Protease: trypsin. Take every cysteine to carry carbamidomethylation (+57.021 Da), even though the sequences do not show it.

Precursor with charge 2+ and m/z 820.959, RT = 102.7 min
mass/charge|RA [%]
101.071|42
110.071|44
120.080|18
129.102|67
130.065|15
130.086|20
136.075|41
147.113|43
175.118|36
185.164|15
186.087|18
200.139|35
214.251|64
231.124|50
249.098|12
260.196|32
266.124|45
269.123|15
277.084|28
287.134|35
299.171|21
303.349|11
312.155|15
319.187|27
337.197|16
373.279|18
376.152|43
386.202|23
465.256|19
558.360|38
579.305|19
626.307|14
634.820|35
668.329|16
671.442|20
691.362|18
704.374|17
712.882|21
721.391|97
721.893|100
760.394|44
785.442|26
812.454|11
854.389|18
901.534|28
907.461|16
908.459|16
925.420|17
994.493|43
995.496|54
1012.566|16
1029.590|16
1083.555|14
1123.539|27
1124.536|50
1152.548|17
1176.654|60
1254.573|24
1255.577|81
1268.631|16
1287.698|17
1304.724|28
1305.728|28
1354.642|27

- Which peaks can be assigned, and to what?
  y1 147.11; y2 260.20; y3 373.28; y5 558.36; y6 671.44; y8 901.53; y9 1029.59; y10 1176.65; y11 1304.72; y12++ 721.39; y13++ 785.44; b2 200.14; b3 337.20; b4 465.26; b9 1083.56; b11 1268.63; b11++ 634.82; b12++ 691.36; y1-H2O 129.10; y1-NH3 130.09; y9-NH3 1012.57; y11-NH3 1287.70; y12-NH3++ 712.88; b3-H2O 319.19; b10-NH3 1123.54; b11-NH3++ 626.31; IGQ internal 299.17; Q immonium 101.07; H immonium 110.07; F immonium 120.08; y12++ isotope 721.89; y11 isotope 1305.73

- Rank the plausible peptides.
  AKHQFQTEIGQLLK
Chance of being right: 0.99

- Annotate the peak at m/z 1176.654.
  The signal at m/z 1176.654 is annotated y10: the last 10 residues (FQTEIGQLLK), charge 1+.

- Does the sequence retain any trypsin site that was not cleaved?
  1 in total, after K2.